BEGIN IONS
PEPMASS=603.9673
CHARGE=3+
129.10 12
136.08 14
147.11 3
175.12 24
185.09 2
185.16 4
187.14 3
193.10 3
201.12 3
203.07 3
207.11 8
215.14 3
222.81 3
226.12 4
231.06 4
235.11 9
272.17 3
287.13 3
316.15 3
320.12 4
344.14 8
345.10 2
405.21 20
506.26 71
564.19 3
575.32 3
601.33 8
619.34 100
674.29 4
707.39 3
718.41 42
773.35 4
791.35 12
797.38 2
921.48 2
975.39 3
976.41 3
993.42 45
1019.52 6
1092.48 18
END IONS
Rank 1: DGFEDKVSDVVLTTER
How sure: 99%
Alternatives: none
Monoisotopic mass: 1808.8792 Da | Mass error: +0.5 ppm | Intensity explained: 78% | Cleavages seen: 9 of 15 | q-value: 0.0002 | Protein match: Valine--tRNA ligase, mitochondrial (BJF96_g9033, A0AA44WBJ8) | Position in protein: 1001-1016 | Organism: Verticillium dahliae | Measured neutral mass: 1808.880 Da
Ion assignments: {"175.12": "y1", "187.14": "internal LT-CO", "203.07": "internal SD", "215.14": "internal LT", "287.13": "y2-NH3", "320.12": "b3", "405.21": "y3", "506.26": "y4", "564.19": "b5", "601.33": "y5-H2O", "619.34": "y5", "718.41": "y6", "773.35": "b7-H2O", "791.35": "b7", "993.42": "b9", "1019.52": "y9", "1092.48": "b10"}

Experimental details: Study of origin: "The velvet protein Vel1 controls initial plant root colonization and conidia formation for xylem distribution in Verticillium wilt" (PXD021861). The biological material was derived from Verticillium dahliae JR2. The sample: strain: JR2; material: mycelium; medium: potato dextrose medium; time: 72 h growth; extract: GFP-Trap affinity pull-down. The protein sample was treated with trypsin for digestion. Instrument for these spectra: Q Exactive HF. Multiply charged fragments may be listed at their singly charged m/z, since the data were charge-deconvoluted.